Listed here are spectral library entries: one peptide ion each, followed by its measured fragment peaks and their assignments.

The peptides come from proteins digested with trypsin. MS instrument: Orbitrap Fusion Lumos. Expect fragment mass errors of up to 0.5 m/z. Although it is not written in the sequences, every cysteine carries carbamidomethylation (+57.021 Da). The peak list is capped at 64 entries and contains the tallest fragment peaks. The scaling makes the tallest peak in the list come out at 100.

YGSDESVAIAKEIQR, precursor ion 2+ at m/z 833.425
1491.82 6 <b14>
1445.86 6 <y13>
1358.84 13 <y12>
1250.73 6 <b12>
1243.76 18 <y11>
1177.69 7
1170.67 7
1114.75 56 <y10>
1097.47 12
1073.61 7
1027.77 30 <y9>
993.39 6 <b10>
928.60 100 <y8>
911.59 6 <y8-NH3>
894.58 11
862.32 20
857.55 40 <y7>
825.47 10
824.71 22 <p-H2O 2+>
816.32 11
815.46 28
809.37 9 <b8>
801.88 8
798.62 7
791.41 7 <b8-H2O>
788.52 6
780.75 6
769.06 15
766.04 18
760.43 30
752.24 15 <y14 2+>
744.47 74 <y6>
737.35 10
731.75 17
729.27 6
723.61 20 <y13 2+>
720.42 12 <b7-H2O>
710.40 7 <a7>
702.31 13
692.46 7
684.42 6
682.34 7
680.08 8 <y12 2+>
674.42 9 <y5 iso1>
673.54 20 <y5>
628.46 8
623.06 17
621.20 10 <b6-H2O>
612.19 6
610.08 6
607.02 6
601.62 7
586.12 8
577.38 9
572.10 9
558.13 11 <y10 2+>
556.20 7
545.37 13 <y4>
534.36 6 <b5-H2O>
514.59 7 <y9 2+>
504.93 6
423.12 7 <b4>
416.36 7 <y3>
246.17 6
Confidence: high, 99%

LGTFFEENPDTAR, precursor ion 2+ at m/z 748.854
1383.72 11 <y12>
1326.77 6 <y11>
1308.66 4 <y11-H2O>
1225.58 29 <y10>
1206.54 4
1181.70 5
1135.59 3
1099.64 3
1078.52 100 <y9>
1060.57 4 <y9-H2O>
1014.65 4
991.80 3
982.67 7
938.59 10 <b8>
931.51 69 <y8>
921.49 3 <b8-NH3>
918.29 3
913.45 8 <y8-H2O>
881.49 4
853.43 4
825.52 5
818.49 4
802.41 35 <y7>
784.35 3 <y7-H2O>
766.06 3
762.59 3
739.55 5
733.61 4
722.40 3
719.39 5
717.07 4
692.20 3
685.55 3
682.04 3
673.35 25 <y6>
659.22 3
655.16 5
651.40 4
646.40 4
641.36 3
635.23 5
617.52 4
588.35 6
564.28 3
559.29 26 <y5>
548.30 5 <b5-H2O>
542.49 3
539.66 3
530.07 4
520.37 5
504.27 3
424.37 4
401.29 5 <b4-H2O>
391.27 4 <a4>
375.29 3
373.23 7
347.25 8 <y3>
295.24 3
288.16 5
272.24 6 <b3>
267.22 3
254.13 5 <b3-H2O>
249.15 3
221.21 4
Confidence: high, 99%